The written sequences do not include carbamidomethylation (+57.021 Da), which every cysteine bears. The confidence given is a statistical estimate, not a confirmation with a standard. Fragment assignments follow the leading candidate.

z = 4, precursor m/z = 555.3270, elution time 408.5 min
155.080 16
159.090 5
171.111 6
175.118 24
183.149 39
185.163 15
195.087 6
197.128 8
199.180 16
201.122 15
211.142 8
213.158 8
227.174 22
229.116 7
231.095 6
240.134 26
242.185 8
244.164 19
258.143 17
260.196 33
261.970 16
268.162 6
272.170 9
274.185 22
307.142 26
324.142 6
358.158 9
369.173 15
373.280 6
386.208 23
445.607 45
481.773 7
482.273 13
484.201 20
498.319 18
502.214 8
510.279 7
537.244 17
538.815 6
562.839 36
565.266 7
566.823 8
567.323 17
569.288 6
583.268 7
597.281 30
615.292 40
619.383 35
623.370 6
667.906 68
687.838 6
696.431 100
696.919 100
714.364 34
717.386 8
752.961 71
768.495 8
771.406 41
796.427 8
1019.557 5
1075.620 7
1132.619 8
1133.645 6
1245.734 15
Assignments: internal GP 155.08, internal LG 171.11, internal PL-28 183.15, internal IV-28 185.16, internal LL-28 199.18, internal DI-28 201.12, internal PL 211.14, internal IV 213.16, internal LL 227.17, internal DI 229.12, b2-18 240.13, y2-18 242.19, b2 258.14, y2 260.20, internal LGP 268.16, internal EDI 358.16, b3-18 369.17, y3 373.28, y12(3+) 445.61, b4-18 484.20, y9(2+) 498.32, b4 502.21, y10(2+) 562.84, internal PLEAR 567.32, b5-18 597.28, b5 615.29, y11(2+) 619.38, y12(2+) 667.91, b6 714.36, b13-17(2+) 717.39, y14(2+) 752.96, y7 768.50
Best candidate: EKEDIVLGPLEARPLGQLLK (prob. 99%)
Molecular formula: C100H172N26O30
Theoretical neutral mass: 2217.2733 Da
Precursor mass error: +2.5 ppm
Matched intensity: 56%
Bond coverage: 11 of 19
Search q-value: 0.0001
From protein: SD-repeat containing protein B domain-containing protein (TRIADDRAFT_56039, B3RTT4)
Observed mass: 2217.279 Da
Order not fixed by the main ion series: E1-K2, E3-D4, L7-G8, A12-R13, P14-Q17, L19-K20

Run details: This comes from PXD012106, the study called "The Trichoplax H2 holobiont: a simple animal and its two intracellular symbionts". The sample comes from Trichoplax sp. H2. Experimental condition: material: whole animals. The proteins underwent trypsin digestion. Fragmentation by HCD; spectra measured on Q Exactive.